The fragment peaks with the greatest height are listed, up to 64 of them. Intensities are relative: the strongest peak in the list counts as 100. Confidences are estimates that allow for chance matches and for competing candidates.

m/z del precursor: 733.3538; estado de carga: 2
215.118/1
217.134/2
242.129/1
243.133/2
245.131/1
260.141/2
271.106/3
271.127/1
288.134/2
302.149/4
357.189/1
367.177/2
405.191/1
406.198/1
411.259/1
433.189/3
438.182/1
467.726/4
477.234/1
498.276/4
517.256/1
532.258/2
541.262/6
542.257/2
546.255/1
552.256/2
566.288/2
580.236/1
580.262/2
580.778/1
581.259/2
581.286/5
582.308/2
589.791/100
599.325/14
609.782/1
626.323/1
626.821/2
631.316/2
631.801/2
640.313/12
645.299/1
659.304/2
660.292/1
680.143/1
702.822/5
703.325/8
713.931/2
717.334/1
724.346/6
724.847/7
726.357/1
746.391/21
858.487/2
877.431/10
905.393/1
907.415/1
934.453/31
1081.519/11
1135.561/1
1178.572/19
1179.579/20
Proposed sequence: WTPFGMFTSHVR 99%
Mass error: -2.9 ppm
Bond coverage: 8 of 11
Precursor neutral mass: 1464.693 Da
Identified fragments:
- 498.276: y4
- 599.325: y5
- 746.391: y6
- 877.431: y7
- 934.453: y8
- 467.726: y8 2+
- 1081.519: y9
- 541.262: y9 2+
- 1178.572: y10
- 589.791: y10 2+
- 640.313: y11 2+
- 288.134: b2
- 532.258: b4
- 631.801: y11-NH3 2+
- 367.177: b3-H2O
- 260.141: a2
- 357.189: a3
- 724.346: precursor-H2O 2+
- 302.149: PFG internal
- 433.189: PFGM internal
- 724.847: precursor-H2O 2+ M+1
- 1179.579: y10 M+1

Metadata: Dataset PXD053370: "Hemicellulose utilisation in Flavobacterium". Derived from Flavobacterium sp. F52. Conditions of this sample: strain: DSM2064 (UW101); material: whole cells; medium: minimal A medium with xyloglucan. enzyme=trypsin. Instrument: Orbitrap Fusion.